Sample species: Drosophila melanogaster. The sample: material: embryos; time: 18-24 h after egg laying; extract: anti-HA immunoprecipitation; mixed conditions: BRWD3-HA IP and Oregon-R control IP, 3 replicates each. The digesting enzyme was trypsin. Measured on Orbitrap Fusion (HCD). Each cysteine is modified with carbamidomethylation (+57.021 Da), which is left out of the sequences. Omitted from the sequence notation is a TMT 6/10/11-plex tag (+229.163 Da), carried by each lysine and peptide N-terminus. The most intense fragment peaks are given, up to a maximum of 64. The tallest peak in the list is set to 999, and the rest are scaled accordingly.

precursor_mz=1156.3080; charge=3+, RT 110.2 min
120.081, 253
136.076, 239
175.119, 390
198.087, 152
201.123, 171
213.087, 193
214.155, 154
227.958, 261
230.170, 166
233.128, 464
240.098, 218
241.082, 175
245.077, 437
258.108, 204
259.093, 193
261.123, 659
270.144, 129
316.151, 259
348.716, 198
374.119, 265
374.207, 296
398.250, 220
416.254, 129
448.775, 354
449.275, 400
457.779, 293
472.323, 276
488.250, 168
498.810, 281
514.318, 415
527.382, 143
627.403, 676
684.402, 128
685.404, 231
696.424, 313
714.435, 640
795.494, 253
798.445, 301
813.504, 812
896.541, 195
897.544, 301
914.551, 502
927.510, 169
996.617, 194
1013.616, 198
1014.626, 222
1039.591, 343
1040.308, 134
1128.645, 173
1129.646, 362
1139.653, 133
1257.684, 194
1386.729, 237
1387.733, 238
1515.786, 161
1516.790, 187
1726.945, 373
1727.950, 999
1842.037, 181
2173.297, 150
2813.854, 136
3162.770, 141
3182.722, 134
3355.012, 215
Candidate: GQVLSVTVDEEQIIPYINTVLQNPDLALR (prob. 99%)
Calculated monoisotopic mass: 3465.8922 Da | Intensity explained: 47% | Precursor neutral mass: 3465.902 Da | Order taken from the database: G1-V3, Q12-I14, P15-V20, L21-Q22, P24-D25, L26-L28
Peaks accounted for:
136.08	Y immonium
175.12	y1
230.17	intact tag
316.15	internal-TVD
374.12	internal-DEE
374.21	internal-IPY
472.32	y4
488.25	internal-PYIN
514.32	b3
627.40	b4
684.40	y6
696.42	b5-H2O
714.44	b5
795.49	b6-H2O
798.45	y7
813.50	b6
896.54	b7-H2O
914.55	b7
1013.62	b8
1014.63	b8 iso1
1039.59	y9
1128.65	b9
1257.68	b10
1386.73	b11
1387.73	b11 iso1
1726.95	y15